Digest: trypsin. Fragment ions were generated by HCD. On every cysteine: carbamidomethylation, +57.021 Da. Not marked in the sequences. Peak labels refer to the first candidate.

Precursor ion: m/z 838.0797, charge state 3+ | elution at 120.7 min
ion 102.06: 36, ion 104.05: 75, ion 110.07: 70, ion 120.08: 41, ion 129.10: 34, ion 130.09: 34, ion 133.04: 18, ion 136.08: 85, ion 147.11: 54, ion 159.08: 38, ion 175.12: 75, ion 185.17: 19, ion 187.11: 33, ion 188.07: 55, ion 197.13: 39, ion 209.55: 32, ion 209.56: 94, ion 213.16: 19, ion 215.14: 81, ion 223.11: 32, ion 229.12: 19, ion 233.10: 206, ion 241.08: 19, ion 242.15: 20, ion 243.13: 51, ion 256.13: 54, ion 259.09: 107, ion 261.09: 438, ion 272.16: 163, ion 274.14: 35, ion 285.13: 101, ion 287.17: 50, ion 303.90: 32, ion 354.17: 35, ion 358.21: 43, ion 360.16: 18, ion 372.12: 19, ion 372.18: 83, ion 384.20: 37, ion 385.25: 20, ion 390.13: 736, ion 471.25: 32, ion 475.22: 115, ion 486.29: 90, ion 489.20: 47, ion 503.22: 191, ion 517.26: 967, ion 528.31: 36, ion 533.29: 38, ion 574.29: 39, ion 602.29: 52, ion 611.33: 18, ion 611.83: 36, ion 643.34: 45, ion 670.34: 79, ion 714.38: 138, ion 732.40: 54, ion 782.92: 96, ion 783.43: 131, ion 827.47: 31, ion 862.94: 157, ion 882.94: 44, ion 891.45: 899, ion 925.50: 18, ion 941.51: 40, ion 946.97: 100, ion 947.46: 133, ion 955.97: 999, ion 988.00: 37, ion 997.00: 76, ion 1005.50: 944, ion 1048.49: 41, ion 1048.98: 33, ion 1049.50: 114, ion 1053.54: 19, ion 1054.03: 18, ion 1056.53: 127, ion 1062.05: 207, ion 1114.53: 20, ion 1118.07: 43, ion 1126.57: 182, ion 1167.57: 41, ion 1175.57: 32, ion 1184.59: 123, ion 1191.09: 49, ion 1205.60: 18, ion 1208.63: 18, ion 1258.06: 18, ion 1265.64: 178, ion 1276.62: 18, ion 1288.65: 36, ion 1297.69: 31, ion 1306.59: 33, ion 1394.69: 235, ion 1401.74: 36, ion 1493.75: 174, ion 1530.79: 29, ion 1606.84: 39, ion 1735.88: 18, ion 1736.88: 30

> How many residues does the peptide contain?
The peptide has 22 residues.

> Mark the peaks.
y(1) +R: 175.12
y(4) +PMN: 517.26
y(10)^2+: 611.83
y(13)^2+ +GAL: 732.40
y(14)^2+ +T: 782.92
y(16)^2+ +GC: 891.45
y(17)^2+ +E: 955.97
y(18)^2+ +V: 1005.50
y(19)^2+ +I: 1062.05
y(20)^2+ +E: 1126.57
y(21)^2+ +E: 1191.09
b(2) +ME: 261.09
b(3) +E: 390.13
b(4) +I: 503.22
b(5) +V: 602.29
y(16)-NH3^2+: 882.94
y(17)-H2O^2+: 946.97
y(17)-NH3^2+: 947.46
y(18)-NH3^2+: 997.00
y(19)-NH3^2+: 1053.54
b(3)-H2O: 372.12
a(2): 233.10
a(4): 475.22
a(5): 574.29
int(TG): 159.08
int(IV-CO): 185.17
int(IV): 213.16
int(EI-CO): 215.14
int(VE): 229.12
int(EE-H2O): 241.08
int(GAL): 242.15
int(EI): 243.13
int(EE): 259.09
int(EEI-H2O): 354.17
int(EEI): 372.18
int(EEIV): 471.25
imm(E): 102.06
imm(M): 104.05
imm(H): 110.07
imm(C(cam)): 133.04
y(14)^2+ 13C: 783.43

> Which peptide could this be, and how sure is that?
MEEIVEGCTGALHILARDPMNR
Est. probability: 99%

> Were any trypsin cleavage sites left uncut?
Number missed: 1, directly after R17.

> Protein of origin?
Junction plakoglobin (JUP, P14923), residues 556 to 577.

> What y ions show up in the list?
y1, y4, y10, y13, y14, y16, y17, y18, y19, y20 and y21.